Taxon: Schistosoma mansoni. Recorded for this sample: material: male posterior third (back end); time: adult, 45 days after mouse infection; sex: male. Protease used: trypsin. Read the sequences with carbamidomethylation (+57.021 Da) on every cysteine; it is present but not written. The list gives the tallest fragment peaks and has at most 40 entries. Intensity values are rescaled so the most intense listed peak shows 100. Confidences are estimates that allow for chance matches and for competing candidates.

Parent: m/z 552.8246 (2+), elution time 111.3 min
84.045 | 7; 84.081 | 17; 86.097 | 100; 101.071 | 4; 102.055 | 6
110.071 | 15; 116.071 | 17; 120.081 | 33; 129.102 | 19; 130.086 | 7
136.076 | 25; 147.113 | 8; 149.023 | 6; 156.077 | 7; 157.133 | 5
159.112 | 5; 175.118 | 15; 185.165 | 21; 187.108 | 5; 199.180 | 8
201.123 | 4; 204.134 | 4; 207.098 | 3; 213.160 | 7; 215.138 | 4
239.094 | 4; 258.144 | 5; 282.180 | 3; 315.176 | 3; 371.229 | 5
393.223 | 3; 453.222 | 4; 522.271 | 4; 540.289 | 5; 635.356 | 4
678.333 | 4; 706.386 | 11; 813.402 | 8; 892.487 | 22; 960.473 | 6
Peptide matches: {"LVSVALEAFR": "99%"}
Modified residues: none | Formula: C51H85N13O14 | Error: +0.7 ppm | Share of listed intensity explained: 58% | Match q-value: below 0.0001 | Species: Schistosoma mansoni
Ions assigned:
Imm-E-H2O	84.05
Imm-L/I	86.10
Imm-E	102.06
Imm-F	120.08
internal VS-CO	159.11
y1	175.12
a2	185.17
internal VS	187.11
b2	213.16
internal SVA	258.14
b3-H2O	282.18
internal SVAL	371.23
y3	393.22
y4	522.27
y5	635.36
y6	706.39
y8	892.49